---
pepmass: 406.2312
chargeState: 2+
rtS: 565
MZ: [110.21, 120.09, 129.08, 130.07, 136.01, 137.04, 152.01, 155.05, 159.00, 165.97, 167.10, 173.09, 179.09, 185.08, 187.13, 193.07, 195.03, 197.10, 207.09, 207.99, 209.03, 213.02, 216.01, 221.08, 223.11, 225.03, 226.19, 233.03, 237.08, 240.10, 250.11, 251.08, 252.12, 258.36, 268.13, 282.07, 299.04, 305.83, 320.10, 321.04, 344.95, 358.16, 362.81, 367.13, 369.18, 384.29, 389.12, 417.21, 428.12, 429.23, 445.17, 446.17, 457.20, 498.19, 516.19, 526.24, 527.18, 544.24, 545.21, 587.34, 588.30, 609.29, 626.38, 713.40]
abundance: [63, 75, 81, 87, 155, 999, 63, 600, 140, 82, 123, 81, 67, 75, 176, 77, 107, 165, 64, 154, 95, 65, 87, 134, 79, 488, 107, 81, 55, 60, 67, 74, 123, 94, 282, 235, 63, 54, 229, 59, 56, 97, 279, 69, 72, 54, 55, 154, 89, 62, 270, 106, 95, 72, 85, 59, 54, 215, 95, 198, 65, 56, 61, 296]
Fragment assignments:
y1	155.05
y2	268.13
y3	367.13
y5	587.34
y6^2	362.81
b2	225.03
b3	282.07
b4	445.17
b5	544.24
y1-18	137.04
y2-18	250.11
y2-17	251.08
b2-18	207.09
b5-18	526.24
a2	197.10
a5	516.19
imm(Y)	136.01
b4 13C	446.17
b5 13C	545.21
y5 13C	588.30
Suggested sequence: SHGYVLK(+8) - firm
Elemental formula: C31[13C]6H58N8[15N]2O10 | Precursor error: -0.1 ppm | Intensity explained: 53% | Species: Saccharomyces cerevisiae | Neutral mass: 810.448 Da

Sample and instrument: Sample origin: Saccharomyces cerevisiae. Recorded for this sample: material: chromatin fraction. Protease for the digest: trypsin. Mass spectrometer: Orbitrap Fusion. Fragmentation method: HCD. The fragment scans are low resolution (about ±0.5 m/z).